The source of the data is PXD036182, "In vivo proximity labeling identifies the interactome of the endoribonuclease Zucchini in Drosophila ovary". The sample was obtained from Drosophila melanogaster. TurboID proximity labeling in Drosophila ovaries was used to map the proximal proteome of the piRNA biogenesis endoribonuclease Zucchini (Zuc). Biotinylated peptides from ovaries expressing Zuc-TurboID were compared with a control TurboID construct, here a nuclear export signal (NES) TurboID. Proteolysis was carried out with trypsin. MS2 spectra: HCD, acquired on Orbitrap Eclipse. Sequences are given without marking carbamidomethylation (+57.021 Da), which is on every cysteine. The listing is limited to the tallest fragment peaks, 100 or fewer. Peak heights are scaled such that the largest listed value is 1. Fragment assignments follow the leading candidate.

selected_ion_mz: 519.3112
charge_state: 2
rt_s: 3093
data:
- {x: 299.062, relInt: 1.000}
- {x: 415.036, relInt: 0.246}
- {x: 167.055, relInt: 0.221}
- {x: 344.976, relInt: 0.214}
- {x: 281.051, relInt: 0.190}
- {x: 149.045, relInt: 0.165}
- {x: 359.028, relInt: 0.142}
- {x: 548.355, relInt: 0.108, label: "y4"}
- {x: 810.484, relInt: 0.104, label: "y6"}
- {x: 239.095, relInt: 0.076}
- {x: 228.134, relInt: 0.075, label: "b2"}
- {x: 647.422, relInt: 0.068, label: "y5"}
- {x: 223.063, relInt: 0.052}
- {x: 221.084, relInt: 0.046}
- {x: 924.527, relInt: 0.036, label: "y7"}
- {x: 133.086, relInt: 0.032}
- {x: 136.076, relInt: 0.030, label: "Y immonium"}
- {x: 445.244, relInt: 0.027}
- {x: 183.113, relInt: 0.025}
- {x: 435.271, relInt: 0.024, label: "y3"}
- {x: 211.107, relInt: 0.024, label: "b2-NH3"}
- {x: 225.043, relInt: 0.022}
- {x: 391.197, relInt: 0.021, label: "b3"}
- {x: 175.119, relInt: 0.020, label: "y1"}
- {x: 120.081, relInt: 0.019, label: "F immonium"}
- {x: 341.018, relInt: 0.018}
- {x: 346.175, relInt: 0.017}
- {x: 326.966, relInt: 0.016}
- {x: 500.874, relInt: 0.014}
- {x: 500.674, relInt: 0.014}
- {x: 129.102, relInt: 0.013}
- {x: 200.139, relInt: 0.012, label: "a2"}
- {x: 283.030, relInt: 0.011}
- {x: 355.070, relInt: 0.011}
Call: LNYVIFLR (prob. 0.99)
Modifications: none
Theoretical neutral mass: 1036.6070 Da
Share of listed intensity explained: 17%
Backbone bonds with an ion: 6 of 7
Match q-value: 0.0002
Source protein: Nucleolar pre-ribosomal-associated protein 1 (Dmel\CG12499, Q9VD07)
Organism: Drosophila melanogaster
Measured neutral mass: 1036.608 Da
Order not shown by the fragments: F6-L7